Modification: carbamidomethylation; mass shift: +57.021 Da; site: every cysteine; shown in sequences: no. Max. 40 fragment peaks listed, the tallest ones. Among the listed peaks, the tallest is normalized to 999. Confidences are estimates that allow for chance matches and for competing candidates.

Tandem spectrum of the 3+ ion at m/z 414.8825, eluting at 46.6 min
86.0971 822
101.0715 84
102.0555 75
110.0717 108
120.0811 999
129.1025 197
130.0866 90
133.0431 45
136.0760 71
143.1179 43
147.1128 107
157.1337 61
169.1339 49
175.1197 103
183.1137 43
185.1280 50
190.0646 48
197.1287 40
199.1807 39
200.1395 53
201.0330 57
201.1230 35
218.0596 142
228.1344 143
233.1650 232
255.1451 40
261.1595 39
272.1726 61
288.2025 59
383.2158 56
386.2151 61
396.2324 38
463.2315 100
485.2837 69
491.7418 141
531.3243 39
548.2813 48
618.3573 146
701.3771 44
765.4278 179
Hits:
1) FLGCFSDLRK [secure, 99%]
Modified residues: only the fixed ones
Formula: C56H87N15O15S
Theoretical neutral mass: 1241.6227 Da
Precursor error: +2.4 ppm
Explained intensity: 72%
Backbone bonds with an ion: 7 of 9
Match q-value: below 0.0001
Neutral mass: 1241.626 Da
Fragment assignments:
* 120.08 = immonium F
* 86.10 = immonium L/I
* 233.17 = a2+
* 129.10 = y1-H2O+
* 765.43 = y6+
* 618.36 = y5+
* 218.06 = int(GC)
* 491.74 = y8++
* 147.11 = y1+
* 463.23 = y7++
* 130.09 = y1-NH3+
* 383.22 = y6++
* 200.14 = y3-NH3++
* 190.06 = int(GC-CO)
* 548.28 = y9++
* 133.04 = immonium C(cam)
* 531.32 = y4+
* 261.16 = b2+

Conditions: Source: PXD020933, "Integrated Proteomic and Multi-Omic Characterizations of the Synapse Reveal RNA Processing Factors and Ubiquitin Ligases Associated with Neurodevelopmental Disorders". Species listed for the study: Homo sapiens and Mus musculus. Protease used: trypsin. The fragmentation method was HCD, and the measurements were made on Q Exactive.